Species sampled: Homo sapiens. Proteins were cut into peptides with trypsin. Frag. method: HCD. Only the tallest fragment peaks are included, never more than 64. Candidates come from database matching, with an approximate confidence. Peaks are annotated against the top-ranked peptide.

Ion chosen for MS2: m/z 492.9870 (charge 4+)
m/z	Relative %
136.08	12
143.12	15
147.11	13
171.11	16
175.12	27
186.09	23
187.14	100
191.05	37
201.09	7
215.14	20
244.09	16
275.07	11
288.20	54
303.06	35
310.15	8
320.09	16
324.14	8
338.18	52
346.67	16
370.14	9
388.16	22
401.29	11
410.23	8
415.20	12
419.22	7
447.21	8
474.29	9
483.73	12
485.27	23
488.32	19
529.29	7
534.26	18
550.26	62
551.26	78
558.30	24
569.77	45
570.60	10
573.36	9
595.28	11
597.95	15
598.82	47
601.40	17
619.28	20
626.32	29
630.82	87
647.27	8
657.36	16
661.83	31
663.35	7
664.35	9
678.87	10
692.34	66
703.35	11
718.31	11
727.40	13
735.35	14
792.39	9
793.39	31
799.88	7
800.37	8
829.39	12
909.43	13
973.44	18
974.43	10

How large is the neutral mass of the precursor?
From (m/z − 1.00728) × 4 we get 1967.919 Da.

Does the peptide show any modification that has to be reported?
Yes, the following: oxidation on M6.

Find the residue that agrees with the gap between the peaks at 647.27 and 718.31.
Difference 71.04, in line with alanine (A) (residue mass 71.04).

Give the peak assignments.
y1 +R	175.12
y5	595.28
y6 +P	692.34
y6²⁺	346.67
y7 +H	829.39
y7²⁺	415.20
y8²⁺ +H	483.73
y9²⁺ +T	534.26
y10²⁺ +A	569.77
y11²⁺ +L	626.32
y12²⁺ +A	661.83
y13²⁺ +M(ox)	735.35
y14²⁺ +E	799.88
y17³⁺ +GAE	619.28
b2 +LG	171.11
b6	647.27
b7 +A	718.31
y13-CH4SO²⁺	703.35
a2	143.12
internal-ATH	310.15
internal-ATHH	447.21
y14²⁺ iso1	800.37

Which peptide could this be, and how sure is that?
* LGAEEM(ox)ALATHHPSAFDR [99%]